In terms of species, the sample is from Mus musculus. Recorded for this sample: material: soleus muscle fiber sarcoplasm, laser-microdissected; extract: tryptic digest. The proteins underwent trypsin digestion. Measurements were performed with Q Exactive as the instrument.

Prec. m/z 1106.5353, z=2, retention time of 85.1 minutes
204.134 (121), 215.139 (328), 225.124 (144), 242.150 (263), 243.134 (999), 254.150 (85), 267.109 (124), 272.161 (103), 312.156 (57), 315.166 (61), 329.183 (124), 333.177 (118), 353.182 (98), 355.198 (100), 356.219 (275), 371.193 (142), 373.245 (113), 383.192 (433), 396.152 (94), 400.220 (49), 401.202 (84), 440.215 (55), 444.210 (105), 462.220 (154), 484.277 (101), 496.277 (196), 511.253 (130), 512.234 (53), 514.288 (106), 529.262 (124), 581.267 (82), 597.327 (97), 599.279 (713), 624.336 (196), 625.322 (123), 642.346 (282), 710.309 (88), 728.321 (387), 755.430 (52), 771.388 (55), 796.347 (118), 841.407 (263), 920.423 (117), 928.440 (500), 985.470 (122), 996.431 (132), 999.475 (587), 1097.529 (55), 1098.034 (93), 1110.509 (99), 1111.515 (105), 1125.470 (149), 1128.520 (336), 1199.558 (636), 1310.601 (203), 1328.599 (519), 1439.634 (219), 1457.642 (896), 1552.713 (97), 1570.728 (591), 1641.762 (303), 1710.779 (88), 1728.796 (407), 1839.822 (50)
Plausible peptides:
1. LELQSALEEAEASLEHEEGK (firm)
Chemical formula: C93H150N24O38 | Theoretical neutral mass: 2211.0543 Da | Backbone bonds with an ion: 17 of 19 | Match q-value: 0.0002 | Precursor neutral mass: 2211.056 Da | Order taken from the database: L1-E2, G19-K20
Assignments:
- 204.13: y(2)
- 333.18: y(3)
- 462.22: y(4)
- 599.28: y(5)
- 728.32: y(6)
- 841.41: y(7)
- 928.44: y(8)
- 999.48: y(9)
- 1128.52: y(10)
- 1199.56: y(11)
- 1328.60: y(12)
- 1457.64: y(13)
- 1570.73: y(14)
- 1641.76: y(15)
- 1728.80: y(16)
- 985.47: y(18)++
- 243.13: b(2)
- 356.22: b(3)
- 484.28: b(4)
- 642.35: b(6)
- 755.43: b(7)
- 315.17: y(3)-H2O
- 444.21: y(4)-H2O
- 581.27: y(5)-H2O
- 710.31: y(6)-H2O
- 1110.51: y(10)-H2O
- 1439.63: y(13)-H2O
- 1552.71: y(14)-H2O
- 1710.78: y(16)-H2O
- 1839.82: y(17)-NH3
- 920.42: y(17)-NH3++
- 225.12: b(2)-H2O
- 624.34: b(6)-H2O
- 625.32: b(6)-NH3
- 215.14: a(2)
- 1097.53: parent-H2O++
- 242.15: internal LQ
- 254.15: internal SAL-H2O
- 267.11: internal EH
- 272.16: internal SAL
- 329.18: internal LQS
- 353.18: internal ELQ-H2O
- 371.19: internal ELQ
- 396.15: internal EHE
- 400.22: internal LQSA
- 401.20: internal SALE
- 1098.03: parent-H2O++ isotope
- 1111.52: y(10)-H2O isotope